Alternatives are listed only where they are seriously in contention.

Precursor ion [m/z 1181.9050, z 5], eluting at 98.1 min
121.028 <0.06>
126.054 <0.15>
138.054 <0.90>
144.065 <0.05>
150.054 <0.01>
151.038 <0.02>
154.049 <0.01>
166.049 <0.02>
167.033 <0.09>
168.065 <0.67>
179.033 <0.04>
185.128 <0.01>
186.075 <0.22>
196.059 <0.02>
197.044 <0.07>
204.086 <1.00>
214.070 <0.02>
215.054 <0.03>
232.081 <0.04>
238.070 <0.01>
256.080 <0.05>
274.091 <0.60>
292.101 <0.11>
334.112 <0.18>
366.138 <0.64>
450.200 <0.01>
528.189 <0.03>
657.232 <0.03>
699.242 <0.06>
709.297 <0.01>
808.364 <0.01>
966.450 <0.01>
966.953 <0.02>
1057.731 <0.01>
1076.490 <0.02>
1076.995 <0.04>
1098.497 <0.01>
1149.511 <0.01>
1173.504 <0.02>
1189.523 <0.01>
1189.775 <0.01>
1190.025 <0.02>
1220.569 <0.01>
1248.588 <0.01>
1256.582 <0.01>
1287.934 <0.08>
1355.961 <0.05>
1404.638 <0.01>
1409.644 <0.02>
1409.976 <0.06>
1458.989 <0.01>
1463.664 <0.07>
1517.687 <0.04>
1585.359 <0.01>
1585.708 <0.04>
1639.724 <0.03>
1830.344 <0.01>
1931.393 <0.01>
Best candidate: unassigned

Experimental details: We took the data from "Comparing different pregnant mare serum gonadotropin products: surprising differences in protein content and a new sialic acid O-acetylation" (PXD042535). Material from Equus caballus was analysed. Sample details: material: pregnant mare serum gonadotropin product; product: company D. Peptides were generated by digestion with trypsin. Spectra from Q Exactive.